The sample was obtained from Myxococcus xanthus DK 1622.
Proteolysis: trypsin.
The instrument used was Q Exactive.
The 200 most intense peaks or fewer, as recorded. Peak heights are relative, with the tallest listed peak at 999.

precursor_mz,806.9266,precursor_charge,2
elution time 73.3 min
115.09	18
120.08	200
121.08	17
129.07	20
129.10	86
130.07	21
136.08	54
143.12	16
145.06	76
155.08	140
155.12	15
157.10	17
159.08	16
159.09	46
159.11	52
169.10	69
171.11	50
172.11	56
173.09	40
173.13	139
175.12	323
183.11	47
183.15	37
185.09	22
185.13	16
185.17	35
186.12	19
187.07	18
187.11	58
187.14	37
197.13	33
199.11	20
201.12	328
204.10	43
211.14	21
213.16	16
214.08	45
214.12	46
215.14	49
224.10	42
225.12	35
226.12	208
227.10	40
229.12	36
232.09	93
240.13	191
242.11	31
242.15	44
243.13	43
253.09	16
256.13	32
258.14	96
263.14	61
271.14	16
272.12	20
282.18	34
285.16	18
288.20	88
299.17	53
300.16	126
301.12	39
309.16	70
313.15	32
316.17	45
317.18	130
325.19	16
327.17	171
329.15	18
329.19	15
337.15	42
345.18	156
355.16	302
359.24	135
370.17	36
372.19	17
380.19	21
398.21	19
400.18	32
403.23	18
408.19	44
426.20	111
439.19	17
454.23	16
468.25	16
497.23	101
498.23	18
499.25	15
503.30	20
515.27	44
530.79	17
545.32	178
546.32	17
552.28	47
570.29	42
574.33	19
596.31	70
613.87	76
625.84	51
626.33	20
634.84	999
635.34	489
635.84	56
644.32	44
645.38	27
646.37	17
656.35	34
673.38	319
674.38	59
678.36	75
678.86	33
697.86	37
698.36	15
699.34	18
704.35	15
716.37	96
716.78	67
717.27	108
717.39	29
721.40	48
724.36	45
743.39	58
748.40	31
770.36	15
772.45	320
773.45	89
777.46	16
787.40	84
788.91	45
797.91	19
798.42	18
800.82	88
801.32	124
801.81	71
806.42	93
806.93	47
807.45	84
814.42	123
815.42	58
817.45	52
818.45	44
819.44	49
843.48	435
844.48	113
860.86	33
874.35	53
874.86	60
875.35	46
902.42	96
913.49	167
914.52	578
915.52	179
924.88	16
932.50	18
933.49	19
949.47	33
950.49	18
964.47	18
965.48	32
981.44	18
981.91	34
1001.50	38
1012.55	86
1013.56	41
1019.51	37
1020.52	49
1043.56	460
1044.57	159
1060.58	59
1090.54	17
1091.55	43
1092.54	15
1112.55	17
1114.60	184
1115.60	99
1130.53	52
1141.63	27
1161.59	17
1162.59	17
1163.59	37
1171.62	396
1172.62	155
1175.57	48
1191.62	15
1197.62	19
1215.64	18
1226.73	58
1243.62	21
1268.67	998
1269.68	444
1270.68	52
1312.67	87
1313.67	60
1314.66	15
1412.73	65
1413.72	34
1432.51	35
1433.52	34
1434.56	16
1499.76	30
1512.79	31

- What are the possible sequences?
  - LSGSPGAEAAVQWALR (0.99)

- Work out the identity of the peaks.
  y12(2+) at 634.84, y12 at 1268.67, y8 at 914.52, y12(2+) 13C at 635.34, y9 at 1043.56, y12 13C at 1269.68, y7 at 843.48, y11 at 1171.62, b2 at 201.12, y1 at 175.12, y6 at 772.45, y5 at 673.38, int. PGAE at 355.16, int. PGA at 226.12, b3-H2O at 240.13, y10 at 1114.60, y8 13C at 915.52, y4 at 545.32, b4-H2O at 327.17, y9 13C at 1044.57, b4 at 345.18, y11 13C at 1172.62, int. PG at 155.08, a2 at 173.13, y3 at 359.24, a4 at 317.18, y7 13C at 844.48, int. PGAEA at 426.20, int. PGAEAA at 497.23, y10 13C at 1115.60, b3 at 258.14, int. SGS at 232.09, y6 13C at 773.45, y2 at 288.20, int. SG at 145.06, y13(2+) at 678.36, y14 at 1412.73, y5 13C at 674.38, y12(2+) 13C2 at 635.84, int. AVQ at 299.17, y12 13C2 at 1270.68, y12-H2O(2+) at 625.84, int. AV at 171.11, b2-H2O at 183.11, b7-H2O at 552.28, W immonium at 159.09, int. SGS-H2O at 214.08, int. AAV at 242.15, int. GSP-H2O at 224.10, b7 at 570.29, y14-H2O(2+) at 697.86, y14 13C at 1413.72, y5-NH3 at 656.35, y13(2+) 13C at 678.86, int. SPGA at 313.15, int. GSP at 242.11, y15 at 1499.76, int. SP at 185.09, int. GA at 129.07, y12-NH3(2+) at 626.33, int. AEA at 272.12, int. SGSP at 329.15, y4 13C at 546.32, int. SP-CO at 157.10, int. AV-CO at 143.12, int. AL at 185.13, b6 at 499.25, y14-H2O(2+) 13C at 698.36, b9 at 770.36

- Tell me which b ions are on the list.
  b2, b3, b4, b6, b7 and b9.

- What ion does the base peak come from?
  m/z 634.84 is due to y12(2+), that is, the last 12 residues (PGAEAAVQWALR), charge 2+.

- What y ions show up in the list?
  y1, y2, y3, y4, y5, y6, y7, y8, y9, y10, y11, y12, y13, y14 and y15.